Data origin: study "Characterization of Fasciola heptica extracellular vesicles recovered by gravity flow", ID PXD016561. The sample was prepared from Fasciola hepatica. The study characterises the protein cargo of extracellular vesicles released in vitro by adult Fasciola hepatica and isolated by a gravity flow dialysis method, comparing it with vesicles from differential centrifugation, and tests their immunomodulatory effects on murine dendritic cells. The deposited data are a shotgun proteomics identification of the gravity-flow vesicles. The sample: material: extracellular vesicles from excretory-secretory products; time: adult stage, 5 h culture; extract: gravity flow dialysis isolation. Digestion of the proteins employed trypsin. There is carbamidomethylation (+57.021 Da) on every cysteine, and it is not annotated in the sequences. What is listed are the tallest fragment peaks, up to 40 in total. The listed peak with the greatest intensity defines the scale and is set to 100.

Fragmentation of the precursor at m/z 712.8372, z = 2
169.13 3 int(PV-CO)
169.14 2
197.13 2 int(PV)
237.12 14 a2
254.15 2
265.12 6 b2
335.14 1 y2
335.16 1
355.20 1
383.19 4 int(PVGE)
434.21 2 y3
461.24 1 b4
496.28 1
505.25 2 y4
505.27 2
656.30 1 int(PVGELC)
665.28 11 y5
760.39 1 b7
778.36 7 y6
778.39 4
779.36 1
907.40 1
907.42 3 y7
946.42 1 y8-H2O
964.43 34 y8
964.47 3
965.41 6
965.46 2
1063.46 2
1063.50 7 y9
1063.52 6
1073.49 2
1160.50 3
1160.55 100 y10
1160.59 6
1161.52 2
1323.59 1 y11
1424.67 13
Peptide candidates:
1. TYPVGELCAVCR (prob. 99%)
PTMs: only the fixed ones
Intensity explained: 77%
Backbone bonds with an ion: 10 of 11
From protein: Synaptotagmin-2 (D915_002985, A0A2H1CL77)
Organism: Fasciola hepatica
Residues whose order the peaks leave open: C11-R12